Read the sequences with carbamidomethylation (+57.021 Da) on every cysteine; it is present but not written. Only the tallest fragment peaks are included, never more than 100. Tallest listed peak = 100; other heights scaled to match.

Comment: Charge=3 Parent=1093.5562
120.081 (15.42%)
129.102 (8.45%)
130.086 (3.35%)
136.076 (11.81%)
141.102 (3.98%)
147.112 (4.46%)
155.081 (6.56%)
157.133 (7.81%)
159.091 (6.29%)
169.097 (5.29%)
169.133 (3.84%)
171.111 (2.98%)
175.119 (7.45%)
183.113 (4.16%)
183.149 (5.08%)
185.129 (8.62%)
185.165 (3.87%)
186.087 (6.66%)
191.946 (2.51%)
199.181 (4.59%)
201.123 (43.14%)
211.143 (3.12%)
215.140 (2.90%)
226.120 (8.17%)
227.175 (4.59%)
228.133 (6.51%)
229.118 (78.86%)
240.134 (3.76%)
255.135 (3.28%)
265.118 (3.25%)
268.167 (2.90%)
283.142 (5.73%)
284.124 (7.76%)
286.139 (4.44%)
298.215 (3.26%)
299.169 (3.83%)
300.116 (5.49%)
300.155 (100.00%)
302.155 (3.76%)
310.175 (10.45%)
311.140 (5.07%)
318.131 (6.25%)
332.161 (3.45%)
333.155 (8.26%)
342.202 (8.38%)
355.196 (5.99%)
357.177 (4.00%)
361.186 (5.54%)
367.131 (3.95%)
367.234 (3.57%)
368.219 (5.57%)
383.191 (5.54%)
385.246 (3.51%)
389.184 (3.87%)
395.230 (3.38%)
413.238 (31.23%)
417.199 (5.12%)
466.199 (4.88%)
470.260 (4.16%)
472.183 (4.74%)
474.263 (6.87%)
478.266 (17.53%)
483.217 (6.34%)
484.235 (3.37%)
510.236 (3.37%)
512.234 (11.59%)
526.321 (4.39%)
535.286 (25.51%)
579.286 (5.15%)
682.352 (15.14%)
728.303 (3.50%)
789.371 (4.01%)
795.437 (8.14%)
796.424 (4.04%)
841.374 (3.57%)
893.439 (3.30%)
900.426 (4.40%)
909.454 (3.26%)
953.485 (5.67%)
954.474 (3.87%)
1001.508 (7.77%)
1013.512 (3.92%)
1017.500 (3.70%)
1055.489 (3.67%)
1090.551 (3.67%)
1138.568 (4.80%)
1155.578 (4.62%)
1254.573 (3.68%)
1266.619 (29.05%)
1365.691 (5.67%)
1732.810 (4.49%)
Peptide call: DLALLGQFYAQTLIDNHVPCDVLFGPAYK
Confidence: very likely
Other candidates: none
Monoisotopic mass: 3277.6482 Da
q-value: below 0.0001
Organism: Proteus mirabilis
Precursor neutral mass: 3277.647 Da
Peak labels: [(147.112, "y1"), (310.175, "y2"), (478.266, "y4"), (535.286, "y5"), (682.352, "y6"), (795.437, "y7"), (1266.619, "y11"), (1365.691, "y12"), (229.118, "b2"), (300.155, "b3"), (413.238, "b4"), (526.321, "b5"), (129.102, "y1-H2O"), (130.086, "y1-NH3"), (395.230, "b4-H2O"), (201.123, "a2"), (385.246, "a4"), (141.102, "int(PA-CO)"), (155.081, "int(GP)"), (157.133, "int(LA-CO)"), (169.097, "int(PA)"), (171.111, "int(LG)"), (185.129, "int(LA)"), (186.087, "int(GQ)"), (199.181, "int(LL-CO)"), (215.140, "int(TL)"), (226.120, "int(GPA)"), (227.175, "int(LL)"), (283.142, "int(FY-CO)"), (299.169, "int(LGQ)"), (311.140, "int(FY)"), (332.161, "int(PAY)"), (333.155, "int(GQF)"), (342.202, "int(LID)"), (472.183, "int(VPCD)"), (510.236, "int(QFYA)"), (120.081, "imm F"), (136.076, "imm Y")]

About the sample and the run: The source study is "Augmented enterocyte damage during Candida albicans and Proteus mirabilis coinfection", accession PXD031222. The study covers Candida albicans and Proteus mirabilis HI4320. Recorded for this sample: strain: HI4320; medium: KBM cell culture medium; treatment: none (unconditioned medium); time: 5 h. Cleaved with trypsin. These spectra were measured on Q Exactive HF.